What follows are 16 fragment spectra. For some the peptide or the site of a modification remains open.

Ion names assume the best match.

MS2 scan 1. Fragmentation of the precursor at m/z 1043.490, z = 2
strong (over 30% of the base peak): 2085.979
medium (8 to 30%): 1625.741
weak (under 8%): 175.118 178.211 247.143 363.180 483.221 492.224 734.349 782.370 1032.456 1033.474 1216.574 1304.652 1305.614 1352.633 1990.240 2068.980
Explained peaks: y1 = 175.118 | y3 = 363.180 | y4 = 492.224 | y6 = 734.349 | y15 = 1625.741 | b2 = 247.143 | b7 = 782.370 | b13 = 1352.633 | precursor = 2085.979
Candidate: FVVDLADSVAPTDIEEGMR, carrying a sodium ion in place of a proton (+21.982 Da) at an undetermined site (prob. 40%); else another sequence or form (prob. 60%)

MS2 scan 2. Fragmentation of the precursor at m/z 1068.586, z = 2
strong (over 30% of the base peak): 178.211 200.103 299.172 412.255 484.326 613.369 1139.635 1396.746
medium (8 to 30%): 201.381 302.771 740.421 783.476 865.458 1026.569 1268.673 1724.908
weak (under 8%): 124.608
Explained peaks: y4 = 484.326 | y5 = 613.369 | y7 = 783.476 | y9 = 1026.569 | y10 = 1139.635 | y11 = 1268.673 | y12 = 1396.746 | y15 = 1724.908 | b2 = 200.103 | b3 = 299.172 | b4 = 412.255 | b7 = 740.421
Candidate: [+43.0058]-GVVLSQLQELQDAVEPVLR (prob. 90%)

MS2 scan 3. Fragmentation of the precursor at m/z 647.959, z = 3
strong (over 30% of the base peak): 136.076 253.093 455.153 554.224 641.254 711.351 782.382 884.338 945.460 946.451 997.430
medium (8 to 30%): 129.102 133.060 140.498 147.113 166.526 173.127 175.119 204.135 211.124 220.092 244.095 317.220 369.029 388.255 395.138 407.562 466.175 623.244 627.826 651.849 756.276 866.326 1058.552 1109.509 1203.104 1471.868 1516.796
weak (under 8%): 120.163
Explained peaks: y1 = 147.113 | y2 = 204.135 | y3 = 317.220 | y4 = 388.255 | y6 = 711.351 | y7 = 782.382 | y8 = 945.460 | y9 = 1058.552 | b2 = 253.093 | b4 = 455.153 | b5 = 554.224 | b6 = 641.254 | b7 = 756.276 | b8 = 884.338 | b9 = 997.430 | y1-H2O = 129.102 | b6-H2O = 623.244 | b8-H2O = 866.326 | internal-N[+0.9840]Q = 244.095 | internal-YAC[+57.0215] = 395.138 | internal-AC[+57.0215]YA = 466.175 | immonium Y = 136.076
Candidate: DHSDVSN[+0.9840]QLYAC[+57.0215]YAIGK (prob. 98%)

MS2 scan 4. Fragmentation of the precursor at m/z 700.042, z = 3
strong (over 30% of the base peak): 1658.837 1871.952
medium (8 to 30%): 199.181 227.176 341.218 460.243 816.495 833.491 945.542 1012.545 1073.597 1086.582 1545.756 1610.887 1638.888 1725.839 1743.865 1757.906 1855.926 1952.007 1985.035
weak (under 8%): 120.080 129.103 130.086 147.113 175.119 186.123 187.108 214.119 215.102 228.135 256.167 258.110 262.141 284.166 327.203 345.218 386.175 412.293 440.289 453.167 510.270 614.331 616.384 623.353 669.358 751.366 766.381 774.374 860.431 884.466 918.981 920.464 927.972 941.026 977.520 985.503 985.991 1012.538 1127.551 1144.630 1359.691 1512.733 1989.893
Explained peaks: y1 = 147.113 | y2 = 262.141 | y4 = 460.243 | y9 = 1012.545 | y12++ = 669.358 | y14 = 1545.756 | y15 = 1658.837 | y16 = 1757.906 | y17 = 1871.952 | y18 = 1985.035 | b2 = 227.176 | b3 = 341.218 | b4 = 440.289 | b10 = 1086.582 | b15 = 1638.888 | b18 = 1952.007 | y1-H2O = 129.103 | y1-NH3 = 130.086 | y17-NH3++ = 927.972 | a2 = 199.181 | a4 = 412.293 | a15 = 1610.887 | internal-NV-CO = 186.123 | internal-NV = 214.119 | internal-IN = 228.135 | internal-INV = 327.203
Candidate: IINVIGEPIDERGPIPTDK with a sodium ion in place of a proton (+21.982 Da); the site is not settled (prob. 90%)

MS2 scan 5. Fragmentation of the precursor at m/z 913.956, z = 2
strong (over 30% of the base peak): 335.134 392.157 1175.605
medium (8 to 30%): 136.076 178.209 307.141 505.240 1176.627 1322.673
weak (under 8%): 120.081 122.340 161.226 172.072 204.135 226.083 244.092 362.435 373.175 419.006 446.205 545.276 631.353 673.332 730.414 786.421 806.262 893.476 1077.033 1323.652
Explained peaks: y6 = 730.414 | y7 = 893.476 | y10 = 1175.605 | y11 = 1322.673 | b2 = 172.072 | b3 = 335.134 | b4 = 392.157 | b5 = 505.240 | y3-NH3 = 373.175 | a3 = 307.141 | internal-QD = 244.092 | internal-PANY = 446.205 | internal-PANYV = 545.276 | internal-PANYVQ = 673.332 | immonium F = 120.081 | immonium Y = 136.076
Candidate: [+43.0058]-GAYGLFPANYVQLQDK (prob. 90%)

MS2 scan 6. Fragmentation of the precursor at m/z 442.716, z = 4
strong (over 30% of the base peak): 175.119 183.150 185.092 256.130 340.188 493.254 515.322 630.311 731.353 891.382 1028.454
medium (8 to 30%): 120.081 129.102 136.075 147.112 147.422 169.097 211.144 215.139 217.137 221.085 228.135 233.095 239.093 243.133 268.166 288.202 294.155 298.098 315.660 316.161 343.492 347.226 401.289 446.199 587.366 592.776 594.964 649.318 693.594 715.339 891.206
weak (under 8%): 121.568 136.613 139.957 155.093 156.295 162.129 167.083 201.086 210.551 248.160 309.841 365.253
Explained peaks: y1 = 175.119 | y4 = 493.254 | y5 = 630.311 | y5++ = 315.660 | y6 = 731.353 | y7 = 891.382 | y7++ = 446.199 | y8 = 1028.454 | y8+++ = 343.492 | y10++ = 592.776 | y11++ = 649.318 | b2 = 211.144 | b3 = 340.188 | a2 = 183.150 | internal-LE-CO = 215.139 | internal-LE = 243.133 | internal-GVH = 294.155 | internal-HC[+57.0215] = 298.098 | immonium F = 120.081
Candidate: PLEMIGVHC[+57.0215]THGFNR (prob. 99%)

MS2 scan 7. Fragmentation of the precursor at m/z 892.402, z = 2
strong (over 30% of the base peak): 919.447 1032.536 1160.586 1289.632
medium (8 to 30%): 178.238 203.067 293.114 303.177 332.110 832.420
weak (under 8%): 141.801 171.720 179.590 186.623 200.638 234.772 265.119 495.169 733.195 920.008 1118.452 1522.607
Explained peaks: y3 = 303.177 | y8 = 832.420 | y9 = 919.447 | y10 = 1032.536 | y11 = 1160.586 | y12 = 1289.632 | b2 = 203.067 | b3 = 332.110 | b4 = 495.169 | internal-EY-CO = 265.119 | internal-EY = 293.114
Candidate: SDEYEQLSSEALEAGR (prob. 99%)

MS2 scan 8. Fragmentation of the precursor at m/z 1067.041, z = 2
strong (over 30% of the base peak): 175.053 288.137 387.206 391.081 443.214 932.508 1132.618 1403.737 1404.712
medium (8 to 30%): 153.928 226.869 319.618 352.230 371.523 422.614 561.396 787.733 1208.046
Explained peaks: y9 = 932.508 | y11 = 1132.618 | y14 = 1403.737 | b1 = 175.053 | b2 = 288.137 | b3 = 387.206 | internal-LVDD = 443.214
Candidate: [+43.0058]-MLVDDIGDVTVTNDGATILK (prob. 40%); else another sequence or form (prob. 60%)

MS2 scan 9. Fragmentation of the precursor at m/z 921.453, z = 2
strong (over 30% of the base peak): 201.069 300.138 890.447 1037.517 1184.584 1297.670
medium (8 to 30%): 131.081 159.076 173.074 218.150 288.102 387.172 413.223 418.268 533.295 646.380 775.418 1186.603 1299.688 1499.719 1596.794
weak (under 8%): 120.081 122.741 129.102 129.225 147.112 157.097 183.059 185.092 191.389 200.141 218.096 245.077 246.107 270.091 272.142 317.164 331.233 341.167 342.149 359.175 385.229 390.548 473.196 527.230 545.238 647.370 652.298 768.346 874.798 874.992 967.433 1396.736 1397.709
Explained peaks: y1 = 147.112 | y2 = 218.150 | y3 = 331.233 | y4 = 418.268 | y5 = 533.295 | y6 = 646.380 | y7 = 775.418 | y8 = 890.447 | y9 = 1037.517 | y10 = 1184.584 | y11 = 1297.670 | y12 = 1396.736 | y14 = 1596.794 | b2 = 159.076 | b3 = 246.107 | b6 = 545.238 | y1-H2O = 129.102 | y2-H2O = 200.141 | b6-H2O = 527.230 | a2 = 131.081 | internal-SP-CO = 157.097 | internal-PC-CO = 173.074 | internal-SP = 185.092 | internal-PC = 201.069 | internal-DE = 245.077 | internal-SPC-H2O = 270.091 | internal-SPC = 288.102 | internal-PCV = 300.138 | internal-SPCV = 387.172 | internal-PCVL = 413.223 | immonium F = 120.081
Candidate: SASPCVLFFDELDSIAK (prob. 99%)

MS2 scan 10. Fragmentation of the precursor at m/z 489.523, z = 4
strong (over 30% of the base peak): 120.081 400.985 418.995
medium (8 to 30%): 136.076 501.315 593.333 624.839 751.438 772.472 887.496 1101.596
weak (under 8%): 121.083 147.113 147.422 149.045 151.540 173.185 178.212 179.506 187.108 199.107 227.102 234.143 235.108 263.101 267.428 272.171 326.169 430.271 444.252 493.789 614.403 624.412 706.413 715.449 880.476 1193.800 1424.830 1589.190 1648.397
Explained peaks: y2 = 272.171 | y4 = 501.315 | y5 = 614.403 | y6 = 715.449 | y7 = 772.472 | y8 = 887.496 | y8++ = 444.252 | y9++ = 493.789 | y10 = 1101.596 | y11++ = 624.839 | b4 = 430.271 | b5 = 593.333 | b6 = 706.413 | b2-NH3 = 199.107 | immonium F = 120.081 | immonium Y = 136.076 | immonium F M+1 = 121.083
Candidate: KSTLYLFDVDGTLTKPR isolated at M+1 (prob. 99%)

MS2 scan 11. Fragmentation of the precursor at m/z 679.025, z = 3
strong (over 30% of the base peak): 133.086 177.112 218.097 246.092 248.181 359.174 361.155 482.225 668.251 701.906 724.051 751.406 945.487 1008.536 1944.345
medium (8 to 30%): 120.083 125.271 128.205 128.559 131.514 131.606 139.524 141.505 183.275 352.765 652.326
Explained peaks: y4 = 482.225 | y6 = 652.326 | y7 = 751.406 | y10 = 1008.536 | b2 = 246.092 | b3 = 359.174 | a2 = 218.097
Candidate: NMIIVPEMVGSIVGIYN[+0.9840]GK (prob. 85%); else another sequence or form (prob. 15%)

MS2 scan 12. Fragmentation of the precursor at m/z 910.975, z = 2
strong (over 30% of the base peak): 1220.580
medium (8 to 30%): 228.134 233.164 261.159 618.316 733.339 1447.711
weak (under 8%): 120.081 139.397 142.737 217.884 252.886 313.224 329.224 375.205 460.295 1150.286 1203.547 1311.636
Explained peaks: y5 = 618.316 | y6 = 733.339 | y10 = 1220.580 | b2 = 261.159 | b13 = 1447.711 | y10-NH3 = 1203.547 | a2 = 233.164 | internal-QV = 228.134 | internal-FIGG = 375.205 | immonium F = 120.081
Candidate: IFIGGLPNYLN[+0.9840]EDQVK (prob. 85%); else another sequence or form (prob. 15%)

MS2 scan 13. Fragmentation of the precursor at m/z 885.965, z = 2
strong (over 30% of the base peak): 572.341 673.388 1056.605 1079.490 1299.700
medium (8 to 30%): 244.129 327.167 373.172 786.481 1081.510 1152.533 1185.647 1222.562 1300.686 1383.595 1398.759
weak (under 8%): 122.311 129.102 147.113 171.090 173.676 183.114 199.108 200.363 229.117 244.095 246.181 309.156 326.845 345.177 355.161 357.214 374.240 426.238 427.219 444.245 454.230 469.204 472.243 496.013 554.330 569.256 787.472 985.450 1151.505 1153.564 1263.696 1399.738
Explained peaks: y1 = 147.113 | y2 = 246.181 | y3 = 374.240 | y5 = 572.341 | y6 = 673.388 | y10 = 1056.605 | y11 = 1185.647 | y12 = 1299.700 | y13 = 1398.759 | b3 = 244.129 | b4 = 373.172 | b5 = 472.243 | b10 = 985.450 | y1-H2O = 129.102 | y3-NH3 = 357.214 | y5-H2O = 554.330 | b4-H2O = 355.161 | b5-H2O = 454.230 | b6-NH3 = 569.256 | b11-NH3 = 1081.510 | a4 = 345.177 | a5 = 444.245 | internal-TP = 199.108 | internal-VE = 229.117 | internal-NE = 244.095 | internal-PTQ-H2O = 309.156 | internal-PTQ = 327.167 | internal-PTQV = 426.238
Candidate: SGVEVNEGNVLTPTQVK (prob. 99%)

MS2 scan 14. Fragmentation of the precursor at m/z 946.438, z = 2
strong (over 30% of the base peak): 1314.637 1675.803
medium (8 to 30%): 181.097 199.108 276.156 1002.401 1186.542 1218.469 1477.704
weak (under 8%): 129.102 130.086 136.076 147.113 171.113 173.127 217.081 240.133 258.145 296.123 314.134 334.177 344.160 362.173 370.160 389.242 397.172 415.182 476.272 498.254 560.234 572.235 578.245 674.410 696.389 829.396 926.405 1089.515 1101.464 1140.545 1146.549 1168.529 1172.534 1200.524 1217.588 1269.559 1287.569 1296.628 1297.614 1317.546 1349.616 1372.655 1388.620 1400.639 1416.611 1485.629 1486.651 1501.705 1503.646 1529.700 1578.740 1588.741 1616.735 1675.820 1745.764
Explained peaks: y1 = 147.113 | y2 = 276.156 | y3 = 389.242 | y4 = 476.272 | y6 = 674.410 | y9 = 1089.515 | y10 = 1146.549 | y11 = 1217.588 | y12 = 1314.637 | y13 = 1477.704 | y14 = 1578.740 | y15 = 1675.803 | b2 = 217.081 | b3 = 314.134 | b4 = 415.182 | b5 = 578.245 | b11 = 1218.469 | b12 = 1317.546 | b13 = 1416.611 | b14 = 1503.646 | b15 = 1616.735 | b16 = 1745.764 | y1-H2O = 129.102 | y1-NH3 = 130.086 | y2-H2O = 258.145 | y12-H2O = 1296.628 | y12-NH3 = 1297.614 | y15-H2O++ = 829.396 | b3-H2O = 296.123 | b4-H2O = 397.172 | b5-H2O = 560.234 | b14-H2O = 1485.629 | a13 = 1388.620 | a15 = 1588.741 | internal-PT-CO = 171.113 | internal-PT-H2O = 181.097 | internal-PT = 199.108 | internal-PTY-H2O = 344.160 | internal-PTY = 362.173 | immonium Y = 136.076
Candidate: TDPTYPAGFMDVVSIEK plus a sodium ion in place of a proton (+21.982 Da), site not determined (prob. 90%)

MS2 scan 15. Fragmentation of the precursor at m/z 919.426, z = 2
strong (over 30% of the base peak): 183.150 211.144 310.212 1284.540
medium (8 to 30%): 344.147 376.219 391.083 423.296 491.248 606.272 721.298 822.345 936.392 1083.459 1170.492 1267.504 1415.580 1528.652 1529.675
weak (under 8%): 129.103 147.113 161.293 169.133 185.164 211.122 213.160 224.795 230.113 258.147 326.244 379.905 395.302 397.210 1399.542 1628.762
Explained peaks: y1 = 147.113 | y3 = 376.219 | y4 = 491.248 | y5 = 606.272 | y6 = 721.298 | y7 = 822.345 | y8 = 936.392 | y9 = 1083.459 | y10 = 1170.492 | y11 = 1284.540 | y12 = 1415.580 | y13 = 1528.652 | b2 = 211.144 | b3 = 310.212 | b4 = 423.296 | y1-H2O = 129.103 | y2-NH3 = 258.147 | y11-NH3 = 1267.504 | a2 = 183.150 | a4 = 395.302 | internal-LV-CO = 185.164 | internal-LV = 213.160 | internal-TQ = 230.113 | internal-LVL = 326.244
Candidate: PLVLMNSFNTDDDTQK (prob. 90%)

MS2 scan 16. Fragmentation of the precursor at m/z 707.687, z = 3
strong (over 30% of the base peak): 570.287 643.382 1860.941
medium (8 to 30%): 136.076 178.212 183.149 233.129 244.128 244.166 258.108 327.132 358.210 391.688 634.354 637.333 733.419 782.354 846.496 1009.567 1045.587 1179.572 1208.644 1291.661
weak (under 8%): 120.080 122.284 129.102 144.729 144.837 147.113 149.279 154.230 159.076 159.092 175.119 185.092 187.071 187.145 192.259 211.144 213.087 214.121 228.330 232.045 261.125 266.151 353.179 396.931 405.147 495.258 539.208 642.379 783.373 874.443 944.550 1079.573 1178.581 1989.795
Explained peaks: y1 = 147.113 | y2 = 244.166 | y3 = 358.210 | y5 = 570.287 | y7 = 782.354 | y7++ = 391.688 | y15++ = 874.443 | y16 = 1860.941 | b2 = 261.125 | b8 = 944.550 | b10 = 1208.644 | y1-H2O = 129.102 | a2 = 233.129 | internal-PL-CO = 183.149 | internal-PD-CO = 185.092 | internal-PL = 211.144 | internal-PD = 213.087 | internal-PN[+0.9840]N = 327.132 | internal-PDPN[+0.9840]N = 539.208 | immonium F = 120.080 | immonium Y = 136.076
Candidate: YPLAVRPFYTMPDPN[+0.9840]NPK (prob. 95%)

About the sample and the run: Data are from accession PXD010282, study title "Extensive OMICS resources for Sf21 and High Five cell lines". Species listed for the study: Spodoptera frugiperda and Trichoplusia ni. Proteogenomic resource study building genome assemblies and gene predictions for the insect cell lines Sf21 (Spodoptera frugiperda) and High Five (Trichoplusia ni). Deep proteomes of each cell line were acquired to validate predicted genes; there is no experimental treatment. Proteolysis: trypsin. Fragment peaks have been charge-reduced to 1+ wherever their charge could be determined.